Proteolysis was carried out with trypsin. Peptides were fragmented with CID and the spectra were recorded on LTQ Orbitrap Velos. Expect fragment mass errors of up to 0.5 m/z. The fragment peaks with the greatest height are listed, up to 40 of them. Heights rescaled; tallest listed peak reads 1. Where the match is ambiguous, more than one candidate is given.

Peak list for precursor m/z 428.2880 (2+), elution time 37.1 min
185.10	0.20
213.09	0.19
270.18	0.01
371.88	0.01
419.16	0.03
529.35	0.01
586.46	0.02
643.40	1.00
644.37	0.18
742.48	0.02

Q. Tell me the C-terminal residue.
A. K (lysine).

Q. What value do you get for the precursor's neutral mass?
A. Multiplying (m/z − 1.00728) by 2 gives a neutral mass of 854.561 Da.

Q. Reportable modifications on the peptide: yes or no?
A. No, there is none to report.

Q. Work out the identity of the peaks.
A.
a2: 185.10
b2: 213.09
b3: 270.18
precursor-H2O 2+: 419.16
y5: 529.35
y6: 586.46
y7: 643.40
y7 iso1: 644.37
y8: 742.48

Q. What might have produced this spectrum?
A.
- LVGGVAVIK [very high, 99%]

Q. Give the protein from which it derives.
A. Chaperonin GroEL (groEL, A0A7W8E5M3, Granulicella aggregans), residues 381 to 389 (shared; other genes: 1).

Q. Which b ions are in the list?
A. b2 and b3.